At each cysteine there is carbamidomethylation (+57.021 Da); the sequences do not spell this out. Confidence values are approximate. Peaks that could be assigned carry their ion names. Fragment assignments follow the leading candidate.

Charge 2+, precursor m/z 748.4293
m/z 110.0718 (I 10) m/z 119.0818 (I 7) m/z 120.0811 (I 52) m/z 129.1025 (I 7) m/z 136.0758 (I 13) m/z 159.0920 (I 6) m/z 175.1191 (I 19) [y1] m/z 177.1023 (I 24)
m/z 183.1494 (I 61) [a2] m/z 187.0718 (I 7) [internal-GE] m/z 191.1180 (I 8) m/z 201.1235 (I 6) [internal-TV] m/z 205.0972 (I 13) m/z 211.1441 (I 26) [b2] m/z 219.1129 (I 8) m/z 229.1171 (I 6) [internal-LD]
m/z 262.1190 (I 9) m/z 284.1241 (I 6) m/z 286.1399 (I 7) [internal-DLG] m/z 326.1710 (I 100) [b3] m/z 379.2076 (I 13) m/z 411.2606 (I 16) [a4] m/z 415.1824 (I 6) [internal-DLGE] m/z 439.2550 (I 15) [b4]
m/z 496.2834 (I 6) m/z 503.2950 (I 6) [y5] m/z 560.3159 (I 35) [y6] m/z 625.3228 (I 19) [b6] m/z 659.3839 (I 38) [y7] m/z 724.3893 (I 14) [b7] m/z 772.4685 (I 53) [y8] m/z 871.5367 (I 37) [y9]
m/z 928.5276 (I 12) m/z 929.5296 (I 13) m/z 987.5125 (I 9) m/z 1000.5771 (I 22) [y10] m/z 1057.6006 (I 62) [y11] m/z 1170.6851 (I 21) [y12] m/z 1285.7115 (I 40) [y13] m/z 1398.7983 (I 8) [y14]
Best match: PLDLGEVIVGGTVAR (prob. 0.90); alternatively LDPLGIEVLRQSR (prob. 0.05)
The fragments do not clearly separate these candidates.
PTMs: none
Share of listed intensity explained: 74%
Observed mass: 1494.844 Da

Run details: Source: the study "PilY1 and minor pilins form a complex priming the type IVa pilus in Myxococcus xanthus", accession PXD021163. Sample from Myxococcus xanthus DK 1622. Experimental condition: strain: DK1622 derivative. Protein digestion was performed with trypsin. Instrument | Q Exactive.